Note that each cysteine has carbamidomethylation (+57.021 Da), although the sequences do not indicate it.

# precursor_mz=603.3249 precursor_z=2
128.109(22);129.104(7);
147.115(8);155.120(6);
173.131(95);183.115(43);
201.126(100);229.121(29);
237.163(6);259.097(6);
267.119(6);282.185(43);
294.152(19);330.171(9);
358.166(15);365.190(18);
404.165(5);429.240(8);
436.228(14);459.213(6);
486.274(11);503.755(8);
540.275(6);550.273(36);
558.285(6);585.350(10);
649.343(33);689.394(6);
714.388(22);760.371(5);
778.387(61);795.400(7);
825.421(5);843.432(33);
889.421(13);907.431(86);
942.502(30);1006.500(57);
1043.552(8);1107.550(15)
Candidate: AGQM[Oxidation]ITAEAVAK
Chance of being right: 90%
Alternatives: -
PTMs: oxidation on M4 | Molecular formula: C50H88N14O18S | Error: +19.1 ppm | Matched intensity: 15% | Cleavages seen: 4 of 11 | Taxon: Carnobacterium divergens | Measured neutral mass: 1204.635 Da | Stretches of unproven order: A1-M4, T6-A9, V10-A11
Annotation: y1-H2O+ = 129.10; y1+ = 147.12; y2-NH3+ = 201.13; b4+ = 404.17; y7+ = 689.39; b9+ = 889.42

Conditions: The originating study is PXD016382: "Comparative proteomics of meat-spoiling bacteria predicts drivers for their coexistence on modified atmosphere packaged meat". Conditions of this sample: material: bacterial cells; medium: meat simulation medium; time: exponential growth phase. The peptides come from proteins digested with trypsin. MS2 spectra: HCD, acquired on Q Exactive HF-X.